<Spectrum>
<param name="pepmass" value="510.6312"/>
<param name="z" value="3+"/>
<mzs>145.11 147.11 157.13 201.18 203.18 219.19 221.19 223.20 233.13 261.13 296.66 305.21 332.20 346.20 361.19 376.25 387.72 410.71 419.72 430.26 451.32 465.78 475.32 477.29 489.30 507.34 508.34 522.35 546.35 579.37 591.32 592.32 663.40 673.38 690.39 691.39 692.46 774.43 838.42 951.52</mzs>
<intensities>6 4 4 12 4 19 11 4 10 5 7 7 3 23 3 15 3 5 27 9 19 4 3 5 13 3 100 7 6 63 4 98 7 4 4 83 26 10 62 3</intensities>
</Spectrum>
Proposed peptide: [iTRAQ8plex]-ATDVM[Oxidation]LAGK[iTRAQ8plex] (0.99)
Theoretical neutral mass: 1528.8744 Da | Error: -1.7 ppm | Explained intensity: 74% | Protein match: Adenosylhomocysteinase (PHATRDRAFT_18319, B7FT14) | Observed mass: 1528.872 Da | Order taken from the database: none
Peaks accounted for: 233.13 int(M[Oxidation]L-28) | 261.13 int(M[Oxidation]L) | 376.25 b1 | 451.32 y1 | 477.29 b2 | 489.30 prec-64^3+ | 508.34 y2 | 579.37 y3 | 592.32 b3 | 663.40 a4 | 673.38 b4-18 | 691.39 b4 | 692.46 y4 | 774.43 b5-64 | 838.42 b5

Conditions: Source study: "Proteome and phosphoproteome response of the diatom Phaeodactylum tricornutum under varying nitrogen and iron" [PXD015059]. The sample was sourced from Phaeodactylum tricornutum. Recorded for this sample: material: cells. The digestion used trypsin. Acquired on LTQ Orbitrap Velos.